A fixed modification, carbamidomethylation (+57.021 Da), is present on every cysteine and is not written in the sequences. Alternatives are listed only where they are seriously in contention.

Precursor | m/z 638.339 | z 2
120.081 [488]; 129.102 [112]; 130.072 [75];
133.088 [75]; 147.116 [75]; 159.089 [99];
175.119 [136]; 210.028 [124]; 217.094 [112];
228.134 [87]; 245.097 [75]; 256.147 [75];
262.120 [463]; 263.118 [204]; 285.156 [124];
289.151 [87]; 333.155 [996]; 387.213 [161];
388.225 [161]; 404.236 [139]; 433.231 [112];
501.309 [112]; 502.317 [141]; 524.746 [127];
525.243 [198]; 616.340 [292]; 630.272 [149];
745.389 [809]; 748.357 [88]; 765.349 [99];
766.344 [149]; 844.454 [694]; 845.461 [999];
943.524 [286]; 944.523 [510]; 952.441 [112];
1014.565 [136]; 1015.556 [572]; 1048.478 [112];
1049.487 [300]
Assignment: FNAVVEDIVNR (almost certain)
Mods: none
Formula: C56H90N16O18
Explained intensity: 48%
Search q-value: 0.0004
Organism: Bacillus thuringiensis
Order taken from the database: F1-N2, V9-N10
Ion assignments:
120.081 [488] [immonium F]; 129.102 [112] [unknown]; 130.072 [75] [unknown];
133.088 [75] [unknown]; 147.116 [75] [unknown]; 159.089 [99] [unknown];
175.119 [136] [y1]; 210.028 [124] [unknown]; 217.094 [112] [unknown];
228.134 [87] [unknown]; 245.097 [75] [b2-NH3]; 256.147 [75] [unknown];
262.120 [463] [b2]; 263.118 [204] [unknown]; 285.156 [124] [internal NAV];
289.151 [87] [unknown]; 333.155 [996] [b3]; 387.213 [161] [unknown];
388.225 [161] [y3]; 404.236 [139] [unknown]; 433.231 [112] [unknown];
501.309 [112] [y4]; 502.317 [141] [unknown]; 524.746 [127] [unknown];
525.243 [198] [unknown]; 616.340 [292] [y5]; 630.272 [149] [unknown];
745.389 [809] [y6]; 748.357 [88] [unknown]; 765.349 [99] [unknown];
766.344 [149] [unknown]; 844.454 [694] [y7]; 845.461 [999] [unknown];
943.524 [286] [y8]; 944.523 [510] [unknown]; 952.441 [112] [unknown];
1014.565 [136] [y9]; 1015.556 [572] [unknown]; 1048.478 [112] [unknown];
1049.487 [300] [unknown]

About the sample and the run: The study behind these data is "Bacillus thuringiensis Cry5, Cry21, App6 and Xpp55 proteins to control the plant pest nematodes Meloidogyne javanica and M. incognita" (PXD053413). The analysed material came from Bacillus thuringiensis. The sample was digested using trypsin. Source instrument: TripleTOF 6600.